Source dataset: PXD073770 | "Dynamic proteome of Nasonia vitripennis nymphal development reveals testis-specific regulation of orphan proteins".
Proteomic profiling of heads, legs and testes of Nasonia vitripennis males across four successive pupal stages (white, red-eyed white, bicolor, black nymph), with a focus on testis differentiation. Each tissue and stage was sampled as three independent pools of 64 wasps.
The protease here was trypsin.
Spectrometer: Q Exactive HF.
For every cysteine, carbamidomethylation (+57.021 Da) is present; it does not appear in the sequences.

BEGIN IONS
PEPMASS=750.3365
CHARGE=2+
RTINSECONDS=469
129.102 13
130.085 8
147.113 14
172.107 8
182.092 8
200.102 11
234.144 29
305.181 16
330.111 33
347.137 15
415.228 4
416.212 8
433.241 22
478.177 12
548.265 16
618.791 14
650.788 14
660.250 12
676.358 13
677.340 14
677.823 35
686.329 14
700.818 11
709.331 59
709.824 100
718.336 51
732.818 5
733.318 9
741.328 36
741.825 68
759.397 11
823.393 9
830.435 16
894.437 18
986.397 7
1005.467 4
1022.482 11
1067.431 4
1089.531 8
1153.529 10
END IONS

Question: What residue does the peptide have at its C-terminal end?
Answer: That is lysine (K).

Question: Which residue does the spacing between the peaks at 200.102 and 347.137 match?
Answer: Peak-to-peak difference 147.035; matches methionine (M) with oxidation, residue mass 147.035.

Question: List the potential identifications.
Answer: QAM(+15.99)MQAM(+15.99)KDQASK (prob. 99%)

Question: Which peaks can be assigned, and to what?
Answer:
mz,ion
147.113,y1+
234.144,y2+
305.181,y3+
433.241,y4+
548.265,y5+
676.358,y6+
823.393,y7+
894.437,y8+
1022.482,y9+
1153.529,y10+
650.788,y11++
200.102,b2+
347.137,b3+
478.177,b4+
1067.431,b9+
129.102,y1-H2O+
130.085,y1-NH3+
415.228,y4-H2O+
416.212,y4-NH3+
759.397,y7-CH4SO+
830.435,y8-CH4SO+
1005.467,y9-NH3+
1089.531,y10-CH4SO+
618.791,y11-CH4SO++
182.092,b2-H2O+
330.111,b3-NH3+
660.250,b6-NH3+
172.107,a2+
718.336,prec-CH4SO++
741.328,prec-H2O++
741.825,prec-NH3++

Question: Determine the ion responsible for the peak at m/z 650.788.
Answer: The signal at m/z 650.788 is annotated y11++: the last 11 residues (MMQAMKDQASK), charge 2+.

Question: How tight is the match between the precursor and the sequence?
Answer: Theoretical m/z = 750.3362, thus error = +0.4 ppm.

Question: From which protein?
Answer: Troponin T (A0A7M7QA75), residues 164 to 176; number of other genes with the same peptide: 1.